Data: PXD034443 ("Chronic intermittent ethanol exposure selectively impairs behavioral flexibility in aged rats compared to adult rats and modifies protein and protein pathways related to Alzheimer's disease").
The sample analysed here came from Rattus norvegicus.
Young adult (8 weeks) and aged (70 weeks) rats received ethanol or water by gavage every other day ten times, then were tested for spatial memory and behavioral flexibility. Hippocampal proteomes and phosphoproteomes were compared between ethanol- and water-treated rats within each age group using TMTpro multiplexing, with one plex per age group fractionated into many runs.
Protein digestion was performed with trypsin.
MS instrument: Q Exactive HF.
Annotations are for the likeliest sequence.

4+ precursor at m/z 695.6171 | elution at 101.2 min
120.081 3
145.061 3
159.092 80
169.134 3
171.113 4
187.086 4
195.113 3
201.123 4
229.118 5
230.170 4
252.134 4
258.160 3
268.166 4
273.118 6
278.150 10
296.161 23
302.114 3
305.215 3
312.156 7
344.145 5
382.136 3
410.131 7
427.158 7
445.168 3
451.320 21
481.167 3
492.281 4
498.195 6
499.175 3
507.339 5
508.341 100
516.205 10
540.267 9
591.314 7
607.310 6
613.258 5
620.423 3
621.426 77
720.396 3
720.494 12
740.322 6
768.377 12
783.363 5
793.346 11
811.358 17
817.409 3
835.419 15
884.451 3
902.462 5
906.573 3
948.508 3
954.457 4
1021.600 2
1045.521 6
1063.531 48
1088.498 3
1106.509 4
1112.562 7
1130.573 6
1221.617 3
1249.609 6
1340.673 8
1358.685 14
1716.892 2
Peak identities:
- 451.320: y1 +K(+304.21)
- 508.341: y2 +G
- 621.426: y3 +L
- 720.494: y4 +V
- 906.573: y5 +W
- 1021.600: y6 +D
- 145.061: b2 +SG
- 273.118: b3 +Q
- 445.168: b5 +GD
- 516.205: b6 +A
- 613.258: b7 +P
- 811.358: b9 +PT
- 1106.509: b12 +PPT
- 427.158: b5-H2O
- 498.195: b6-H2O
- 499.175: b6-NH3
- 793.346: b9-H2O
- 1088.498: b12-H2O
- 783.363: a9
- 171.113: internal LG
- 195.113: internal PP
- 201.123: internal DL-CO
- 229.118: internal DL
- 278.150: internal PPT-H2O
- 296.161: internal PPT
- 302.114: internal DW
- 312.156: internal PVD
- 344.145: internal DLD
- 492.281: internal PPTPV
- 540.267: internal PVDLD
- 591.314: internal PPTPPT
- 607.310: internal PPTPVD
- 159.092: W immonium
- 305.215: cleaved tag
Putative peptide: SGQGDAPPTPPTPVDLDLDWVLGK(+304.21) [99%]
PTMs: a TMTpro tag on K24 | Molecular formula: C119[13C]7H196N28[15N]2O40 | Calculated monoisotopic mass: 2778.4401 Da | Precursor mass error: -0.3 ppm | Explained intensity: 70% | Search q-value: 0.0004 | Species: Rattus norvegicus | Order not shown by the fragments: S1-G2, G4-D5, P8-T9, P10-T12, P13-L18